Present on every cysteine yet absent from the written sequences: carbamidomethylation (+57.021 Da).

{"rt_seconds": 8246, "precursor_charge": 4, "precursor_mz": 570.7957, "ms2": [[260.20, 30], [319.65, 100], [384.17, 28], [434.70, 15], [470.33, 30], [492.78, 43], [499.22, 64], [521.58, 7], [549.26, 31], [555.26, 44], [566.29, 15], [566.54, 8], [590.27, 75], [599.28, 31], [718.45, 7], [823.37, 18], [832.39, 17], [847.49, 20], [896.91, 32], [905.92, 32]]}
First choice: HRQTDETELSVHETFPLLK, 0.50 / HRQTDETELSVHETFPLIK, 0.50
Matched peaks for the leading candidate: 260.20: y2, 470.33: y4, 718.45: y6, 847.49: y7, 492.78: y8^2, 319.65: b5^2, 384.17: b6^2, 434.70: b7^2, 499.22: b8^2, 599.28: b10^2, 521.58: b13^3, 832.39: b14^2, 555.26: b14^3, 905.92: b15^2, 590.27: b10-H2O^2, 823.37: b14-H2O^2, 896.91: b15-H2O^2, 566.29: parent-H2O^4, 566.54: parent-NH3^4

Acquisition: In terms of species, the sample is from Pseudomonas putida KT2440. Conditions of this sample: strain: PaW85 (KT2440 isogenic); material: whole cells; genotype: wild type; medium: M9 glucose + casamino acids; time: mid-log phase. The digestion used trypsin. Tandem mass spectra were obtained on LTQ Orbitrap XL.